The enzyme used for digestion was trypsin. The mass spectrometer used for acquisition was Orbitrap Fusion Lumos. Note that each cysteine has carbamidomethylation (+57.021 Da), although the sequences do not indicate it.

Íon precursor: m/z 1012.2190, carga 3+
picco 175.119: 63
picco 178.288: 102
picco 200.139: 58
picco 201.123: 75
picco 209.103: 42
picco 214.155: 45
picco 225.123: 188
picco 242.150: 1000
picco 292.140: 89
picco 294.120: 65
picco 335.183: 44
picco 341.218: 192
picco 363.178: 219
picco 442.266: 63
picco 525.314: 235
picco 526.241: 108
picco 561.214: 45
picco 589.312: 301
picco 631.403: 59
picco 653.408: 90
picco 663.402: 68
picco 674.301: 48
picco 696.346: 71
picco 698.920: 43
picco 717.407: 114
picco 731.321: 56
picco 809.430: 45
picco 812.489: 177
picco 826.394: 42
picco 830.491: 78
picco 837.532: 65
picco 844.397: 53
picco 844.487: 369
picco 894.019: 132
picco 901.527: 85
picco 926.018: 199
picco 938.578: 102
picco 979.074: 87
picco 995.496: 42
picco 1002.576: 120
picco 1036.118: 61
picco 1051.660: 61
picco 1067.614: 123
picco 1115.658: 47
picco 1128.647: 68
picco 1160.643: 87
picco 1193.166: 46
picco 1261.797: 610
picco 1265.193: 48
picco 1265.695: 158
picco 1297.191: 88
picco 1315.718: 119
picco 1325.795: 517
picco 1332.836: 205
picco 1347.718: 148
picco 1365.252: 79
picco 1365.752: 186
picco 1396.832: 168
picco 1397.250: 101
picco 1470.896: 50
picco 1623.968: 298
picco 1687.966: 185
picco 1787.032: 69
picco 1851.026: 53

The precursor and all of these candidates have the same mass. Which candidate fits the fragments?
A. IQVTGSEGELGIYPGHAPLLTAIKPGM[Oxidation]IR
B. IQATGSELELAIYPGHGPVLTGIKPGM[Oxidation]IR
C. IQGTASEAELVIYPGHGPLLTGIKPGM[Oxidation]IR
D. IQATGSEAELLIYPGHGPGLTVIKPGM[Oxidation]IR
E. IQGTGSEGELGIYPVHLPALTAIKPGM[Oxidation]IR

The answer is A. Matched b and y fragment ions: 23 for A, 6 for B, 6 for C, 6 for D and 11 for E.

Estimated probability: 98%
Marked peaks:
175.119 → y1
201.123 → int. VT
209.103 → int. HA
214.155 → a2
225.123 → b2-NH3
242.150 → b2
292.140 → int. PGH
341.218 → b3
363.178 → int. PGHA
442.266 → b4
525.314 → y5-CH4SO
589.312 → y5
631.403 → y12-CH4SO^2
653.408 → y6-CH4SO
663.402 → y12^2
698.920 → y13^2
717.407 → y6
812.489 → y16-CH4SO^2
830.491 → y7
837.532 → y8-CH4SO
844.487 → y16^2
894.019 → y17-CH4SO^2
901.527 → y8
926.018 → y17^2
938.578 → y9-CH4SO
1002.576 → y9
1051.660 → y10-CH4SO
1067.614 → y20^2
1115.658 → y10
1128.647 → y22-CH4SO^2
1160.643 → y22^2
1261.797 → y12-CH4SO
1265.193 → y25-CH4SO^2
1297.191 → y25^2
1315.718 → y26-CH4SO^2
1325.795 → y12
1332.836 → y13-CH4SO
1347.718 → y26^2
1365.252 → y27-CH4SO^2
1365.752 → y27-CH4SO^2 13C
1396.832 → y13
1397.250 → y27^2
1623.968 → y16-CH4SO
1687.966 → y16
1787.032 → y17-CH4SO
1851.026 → y17